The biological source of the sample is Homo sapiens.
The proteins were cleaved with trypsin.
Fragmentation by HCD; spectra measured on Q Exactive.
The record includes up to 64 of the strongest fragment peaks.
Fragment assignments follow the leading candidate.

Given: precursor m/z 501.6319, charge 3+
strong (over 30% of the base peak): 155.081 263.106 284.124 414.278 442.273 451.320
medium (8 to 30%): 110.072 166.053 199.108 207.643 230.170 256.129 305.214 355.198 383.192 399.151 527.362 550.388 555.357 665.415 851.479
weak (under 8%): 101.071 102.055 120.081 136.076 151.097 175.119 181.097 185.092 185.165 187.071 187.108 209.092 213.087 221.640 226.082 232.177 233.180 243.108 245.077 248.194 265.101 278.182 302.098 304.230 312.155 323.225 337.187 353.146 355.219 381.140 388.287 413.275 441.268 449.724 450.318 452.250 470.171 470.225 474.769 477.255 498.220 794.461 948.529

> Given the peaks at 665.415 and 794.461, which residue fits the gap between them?
Taking the difference yields 129.046, in agreement with glutamate (E), residue mass 129.043.

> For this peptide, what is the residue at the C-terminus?
Residue: lysine (K).

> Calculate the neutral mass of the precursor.
Multiplying (m/z − 1.00728) by 3 gives a neutral mass of 1501.874 Da.

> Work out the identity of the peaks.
{"451.320": "y1", "550.388": "y2", "665.415": "y3", "794.461": "y4", "851.479": "y5", "948.529": "y6", "474.769": "y6^2", "442.273": "b1", "221.640": "b1^2", "555.357": "b2", "278.182": "b2^2", "355.219": "b4^2", "477.255": "b6^2", "414.278": "a1", "527.362": "a2", "155.081": "int. PG", "187.071": "int. GE", "245.077": "int. ED", "284.124": "int. PGE", "302.098": "int. GED", "399.151": "int. PGED", "498.220": "int. PGEDV", "102.055": "immonium E", "110.072": "immonium H", "305.214": "cleaved tag"}

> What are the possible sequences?
[+304.2071]-HLPGEDVK[+304.2071] (99%)

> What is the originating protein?
Solute carrier family 12 member 5 (SLC12A5, Q9H2X9), residues 33 to 40.

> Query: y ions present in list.
y1, y2, y3, y4, y5 and y6.